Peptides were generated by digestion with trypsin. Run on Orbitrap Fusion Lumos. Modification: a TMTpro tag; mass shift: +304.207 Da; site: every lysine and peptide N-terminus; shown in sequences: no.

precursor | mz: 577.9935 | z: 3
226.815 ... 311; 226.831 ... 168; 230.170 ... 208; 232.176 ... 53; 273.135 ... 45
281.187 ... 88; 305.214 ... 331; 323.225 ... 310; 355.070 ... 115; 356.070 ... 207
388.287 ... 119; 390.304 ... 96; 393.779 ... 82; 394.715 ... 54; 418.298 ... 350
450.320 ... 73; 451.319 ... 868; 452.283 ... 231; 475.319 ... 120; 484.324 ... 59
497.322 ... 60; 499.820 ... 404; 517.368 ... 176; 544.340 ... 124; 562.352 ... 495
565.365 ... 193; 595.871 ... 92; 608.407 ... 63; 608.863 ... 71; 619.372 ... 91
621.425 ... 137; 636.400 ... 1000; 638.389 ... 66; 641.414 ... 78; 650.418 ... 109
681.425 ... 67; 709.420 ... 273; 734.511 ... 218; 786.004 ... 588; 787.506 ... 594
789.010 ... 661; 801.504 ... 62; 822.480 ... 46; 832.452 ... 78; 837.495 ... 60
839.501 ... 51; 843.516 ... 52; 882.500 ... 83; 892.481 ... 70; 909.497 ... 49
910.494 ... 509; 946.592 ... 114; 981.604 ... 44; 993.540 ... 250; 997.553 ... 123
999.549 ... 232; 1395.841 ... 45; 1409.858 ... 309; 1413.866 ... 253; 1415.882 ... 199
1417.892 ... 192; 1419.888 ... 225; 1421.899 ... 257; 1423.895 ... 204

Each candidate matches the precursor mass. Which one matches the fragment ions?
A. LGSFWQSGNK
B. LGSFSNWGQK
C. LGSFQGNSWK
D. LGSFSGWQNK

Result: B, LGSFSNWGQK. Series b and y, matched ions: 6 for A, 8 for B, 6 for C and 6 for D.

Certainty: 0.99
Peak annotations:
m/z 305.214: cleaved tag
m/z 390.304: a1
m/z 418.298: b1
m/z 451.319: y1
m/z 475.319: b2
m/z 544.340: b3-H2O
m/z 562.352: b3
m/z 619.372: y3-NH3
m/z 636.400: y3
m/z 681.425: a4
m/z 709.420: b4
m/z 822.480: y4
m/z 882.500: a6
m/z 892.481: b6-H2O
m/z 910.494: b6